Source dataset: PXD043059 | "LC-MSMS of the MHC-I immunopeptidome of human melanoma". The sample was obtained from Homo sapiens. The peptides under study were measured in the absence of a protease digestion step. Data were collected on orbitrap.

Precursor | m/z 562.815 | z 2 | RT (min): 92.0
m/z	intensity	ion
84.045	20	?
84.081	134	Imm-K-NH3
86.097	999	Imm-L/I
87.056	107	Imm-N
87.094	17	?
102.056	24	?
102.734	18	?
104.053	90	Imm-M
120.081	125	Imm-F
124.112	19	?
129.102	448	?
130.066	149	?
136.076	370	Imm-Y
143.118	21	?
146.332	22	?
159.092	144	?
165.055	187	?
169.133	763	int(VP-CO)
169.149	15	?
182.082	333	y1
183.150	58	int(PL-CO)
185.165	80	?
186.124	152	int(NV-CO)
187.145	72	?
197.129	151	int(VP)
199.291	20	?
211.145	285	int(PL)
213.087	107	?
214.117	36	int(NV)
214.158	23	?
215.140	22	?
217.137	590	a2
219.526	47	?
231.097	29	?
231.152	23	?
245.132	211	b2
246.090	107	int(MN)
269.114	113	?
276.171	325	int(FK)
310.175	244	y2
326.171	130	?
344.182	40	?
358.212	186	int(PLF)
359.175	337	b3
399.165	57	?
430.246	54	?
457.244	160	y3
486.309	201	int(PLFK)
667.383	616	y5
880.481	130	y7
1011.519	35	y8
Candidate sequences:
1. LMNVPLFKY [secure]
Monoisotopic mass: 1123.6100 Da | Explained intensity: 78% | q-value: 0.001 | Protein's organism: Homo sapiens | Stretches of unproven order: P5-L6